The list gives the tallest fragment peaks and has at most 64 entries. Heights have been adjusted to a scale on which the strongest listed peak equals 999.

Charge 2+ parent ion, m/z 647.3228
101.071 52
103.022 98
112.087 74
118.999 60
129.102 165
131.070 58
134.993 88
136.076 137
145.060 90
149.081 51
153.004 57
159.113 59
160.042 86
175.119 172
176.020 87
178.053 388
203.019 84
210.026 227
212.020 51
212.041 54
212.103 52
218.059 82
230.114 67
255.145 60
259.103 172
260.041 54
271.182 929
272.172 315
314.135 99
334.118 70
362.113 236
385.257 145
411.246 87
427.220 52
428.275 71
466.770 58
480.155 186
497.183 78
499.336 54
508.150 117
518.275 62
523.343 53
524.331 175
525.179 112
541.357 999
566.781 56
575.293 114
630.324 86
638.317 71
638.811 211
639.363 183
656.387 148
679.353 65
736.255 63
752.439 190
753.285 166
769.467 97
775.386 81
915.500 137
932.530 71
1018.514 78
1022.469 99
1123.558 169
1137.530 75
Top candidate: SGNCYLDIRPR (99%)
Elemental formula: C54H88N18O17S; Monoisotopic mass: 1292.6296 Da; Mass error: +1.2 ppm; Measured neutral mass: 1292.631 Da; Residues the ladder does not order: S1-G2
Interpreted peaks:
112.087: immonium R-NH3
136.076: immonium Y
145.060: b2
175.119: y1
218.059: internal NC
255.145: y2-NH3
259.103: b3
272.172: y2
334.118: a4
362.113: b4
411.246: y3-NH3
428.275: y3
466.770: y7^2+
497.183: a5
508.150: b5-NH3
518.275: y8^2+
523.343: y4-H2O
524.331: y4-NH3
525.179: b5
541.357: y4
566.781: y9-NH3^2+
575.293: y9^2+
638.317: p-H2O^2+
638.811: p-NH3^2+
639.363: y5-NH3
656.387: y5
736.255: b7-NH3
752.439: y6-NH3
753.285: b7
769.467: y6
915.500: y7-NH3
932.530: y7
1018.514: y8-NH3
1022.469: b9

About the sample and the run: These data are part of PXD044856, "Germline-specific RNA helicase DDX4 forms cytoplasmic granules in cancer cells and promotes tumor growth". The analysed material came from Homo sapiens. Conditions of this sample: treatment: control IgG immunoprecipitation; extract: immunoprecipitate. The proteins underwent trypsin digestion. Fragmentation by HCD; spectra measured on LTQ Orbitrap Elite.